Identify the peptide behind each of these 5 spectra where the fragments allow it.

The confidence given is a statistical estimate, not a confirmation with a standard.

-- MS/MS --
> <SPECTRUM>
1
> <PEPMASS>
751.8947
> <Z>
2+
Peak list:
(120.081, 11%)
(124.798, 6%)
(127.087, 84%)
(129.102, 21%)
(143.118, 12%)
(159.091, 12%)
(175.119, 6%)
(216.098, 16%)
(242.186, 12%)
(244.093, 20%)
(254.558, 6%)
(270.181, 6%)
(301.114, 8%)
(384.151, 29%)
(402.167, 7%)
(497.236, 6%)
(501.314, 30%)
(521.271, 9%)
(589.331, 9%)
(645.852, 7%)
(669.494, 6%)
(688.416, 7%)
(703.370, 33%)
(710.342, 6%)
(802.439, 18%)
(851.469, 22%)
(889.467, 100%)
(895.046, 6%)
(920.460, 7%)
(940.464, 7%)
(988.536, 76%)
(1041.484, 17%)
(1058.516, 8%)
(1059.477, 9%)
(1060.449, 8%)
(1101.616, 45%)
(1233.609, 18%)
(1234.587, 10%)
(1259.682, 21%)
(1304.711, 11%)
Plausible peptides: unidentified
Observed mass: 1501.775 Da

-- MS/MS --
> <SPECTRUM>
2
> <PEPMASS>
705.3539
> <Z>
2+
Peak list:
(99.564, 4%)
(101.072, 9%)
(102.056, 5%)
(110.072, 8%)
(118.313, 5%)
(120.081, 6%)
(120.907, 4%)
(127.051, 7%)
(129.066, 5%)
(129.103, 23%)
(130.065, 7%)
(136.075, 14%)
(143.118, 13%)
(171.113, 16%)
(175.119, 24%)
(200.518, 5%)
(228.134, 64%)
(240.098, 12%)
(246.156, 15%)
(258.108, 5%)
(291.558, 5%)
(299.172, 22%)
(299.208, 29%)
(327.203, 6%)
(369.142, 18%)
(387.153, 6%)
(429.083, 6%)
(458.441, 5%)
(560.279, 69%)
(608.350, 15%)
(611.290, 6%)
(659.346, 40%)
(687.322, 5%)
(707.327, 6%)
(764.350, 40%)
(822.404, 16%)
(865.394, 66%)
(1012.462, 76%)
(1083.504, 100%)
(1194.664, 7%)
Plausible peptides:
#1 VAGVAFTGSTD[+57.0215]TAR - fair, 70%
#2 another sequence or form - speculative, 30%
Observed mass: 1408.693 Da
Matched peaks:
* 175.119 = y1
* 246.156 = y2
* 707.327 = y6
* 764.350 = y7
* 865.394 = y8
* 1012.462 = y9
* 1083.504 = y10
* 171.113 = b2
* 228.134 = b3
* 327.203 = b4
* 611.290 = y12-18(2+)
* 143.118 = a2
* 299.208 = a4
* 101.072 = internal AG-28
* 129.066 = internal AG
* 299.172 = internal AGVA
* 120.081 = imm F

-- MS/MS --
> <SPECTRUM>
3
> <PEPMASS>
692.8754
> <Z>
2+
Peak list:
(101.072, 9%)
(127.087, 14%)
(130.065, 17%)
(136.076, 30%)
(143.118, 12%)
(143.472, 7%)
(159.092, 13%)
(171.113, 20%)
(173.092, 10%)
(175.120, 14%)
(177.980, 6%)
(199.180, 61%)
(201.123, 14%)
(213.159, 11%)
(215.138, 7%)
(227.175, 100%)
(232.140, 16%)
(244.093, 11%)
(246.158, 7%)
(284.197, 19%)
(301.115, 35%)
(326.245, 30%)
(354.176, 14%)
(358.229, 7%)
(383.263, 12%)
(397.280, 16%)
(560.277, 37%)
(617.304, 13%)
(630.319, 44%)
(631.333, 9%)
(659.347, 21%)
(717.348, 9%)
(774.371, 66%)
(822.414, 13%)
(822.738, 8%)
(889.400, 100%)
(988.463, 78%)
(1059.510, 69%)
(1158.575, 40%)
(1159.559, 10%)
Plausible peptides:
#1 ILVAVDGSPVSD[+57.0215]R - fair, 70%
#2 another sequence or form - speculative, 30%
Observed mass: 1383.736 Da
Matched peaks:
* 175.120 = y1
* 630.319 = y5
* 717.348 = y6
* 774.371 = y7
* 889.400 = y8
* 988.463 = y9
* 1059.510 = y10
* 1158.575 = y11
* 227.175 = b2
* 326.245 = b3
* 397.280 = b4
* 199.180 = a2
* 143.118 = internal VA-28
* 171.113 = internal VA
* 213.159 = internal LV
* 284.197 = internal LVA
* 383.263 = internal LVAV

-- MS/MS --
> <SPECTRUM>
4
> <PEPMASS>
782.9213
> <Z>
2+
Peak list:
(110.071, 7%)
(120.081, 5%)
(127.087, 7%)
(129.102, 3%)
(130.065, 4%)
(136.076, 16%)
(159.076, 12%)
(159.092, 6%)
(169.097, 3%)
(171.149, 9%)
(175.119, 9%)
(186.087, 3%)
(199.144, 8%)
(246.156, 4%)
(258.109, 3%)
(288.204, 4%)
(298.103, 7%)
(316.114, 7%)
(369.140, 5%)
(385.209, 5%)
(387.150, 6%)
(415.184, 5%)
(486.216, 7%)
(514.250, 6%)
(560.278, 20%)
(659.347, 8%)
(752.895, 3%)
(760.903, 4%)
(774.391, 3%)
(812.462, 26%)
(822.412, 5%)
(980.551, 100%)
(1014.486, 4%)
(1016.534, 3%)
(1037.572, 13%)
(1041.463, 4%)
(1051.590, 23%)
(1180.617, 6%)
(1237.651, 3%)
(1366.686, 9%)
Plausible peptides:
#1 VVE[+57.0215]EAPAPGLGAELR - fair, 70%
#2 another sequence or form - speculative, 30%
Observed mass: 1563.828 Da
Matched peaks:
* 175.119 = y1
* 288.204 = y2
* 812.462 = y8
* 980.551 = y10
* 1051.590 = y11
* 1366.686 = y13
* 199.144 = b2
* 385.209 = b3
* 514.250 = b4
* 171.149 = a2
* 169.097 = internal AP
* 258.109 = internal GAE
* 298.103 = internal E[+57.0215]E-18
* 316.114 = internal E[+57.0215]E
* 369.140 = internal E[+57.0215]EA-18
* 387.150 = internal E[+57.0215]EA
* 415.184 = internal VE[+57.0215]E
* 486.216 = internal VE[+57.0215]EA

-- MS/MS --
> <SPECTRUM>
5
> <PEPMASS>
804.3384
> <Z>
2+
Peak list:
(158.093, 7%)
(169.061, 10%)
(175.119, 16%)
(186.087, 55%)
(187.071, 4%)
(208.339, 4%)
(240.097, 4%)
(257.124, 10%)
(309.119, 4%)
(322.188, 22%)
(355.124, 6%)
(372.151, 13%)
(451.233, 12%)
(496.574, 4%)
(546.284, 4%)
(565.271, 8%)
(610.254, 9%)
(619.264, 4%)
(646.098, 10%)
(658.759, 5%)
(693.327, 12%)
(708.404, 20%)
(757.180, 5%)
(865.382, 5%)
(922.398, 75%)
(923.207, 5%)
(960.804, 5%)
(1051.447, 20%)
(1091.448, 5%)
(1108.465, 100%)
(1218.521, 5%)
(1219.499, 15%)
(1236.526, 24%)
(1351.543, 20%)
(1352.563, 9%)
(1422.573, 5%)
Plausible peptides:
#1 ANADQGEGD[+57.0215]QNEFR - good, 90%
Modifications: carbamidomethylation on D9
Molecular formula: C63H94N22O28
Calculated monoisotopic mass: 1606.6608 Da
Precursor error: +0.9 ppm
Protein: Porin D (oprD, P32722)
Observed mass: 1606.662 Da
Matched peaks:
* 175.119 = y1
* 322.188 = y2
* 451.233 = y3
* 565.271 = y4
* 693.327 = y5
* 865.382 = y6
* 922.398 = y7
* 1051.447 = y8
* 1108.465 = y9
* 1236.526 = y10
* 1351.543 = y11
* 1422.573 = y12
* 186.087 = b2
* 257.124 = b3
* 372.151 = b4
* 1091.448 = y9-17
* 1218.521 = y10-18
* 1219.499 = y10-17
* 610.254 = y10-17(2+)
* 169.061 = b2-17
* 240.097 = b3-17
* 355.124 = b4-17
* 158.093 = a2
* 187.071 = internal AD

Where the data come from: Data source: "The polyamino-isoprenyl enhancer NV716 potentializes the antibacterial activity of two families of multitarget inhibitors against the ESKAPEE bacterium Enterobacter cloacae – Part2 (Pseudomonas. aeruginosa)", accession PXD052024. Biological source: Pseudomonas aeruginosa BWHPSA046. Target proteins of the cyclophostin/cyclipostin analog inhibitor probe CyC32yne were captured from a total lysate of Pseudomonas aeruginosa PAO1 by click-chemistry activity-based protein profiling. Probe-treated lysate was compared with a DMSO control lysate by label-free proteomics. The digest was prepared with trypsin. Measurements were performed with Q Exactive Plus as the instrument. The software merged each recognised isotope cluster into one peak at charge 1.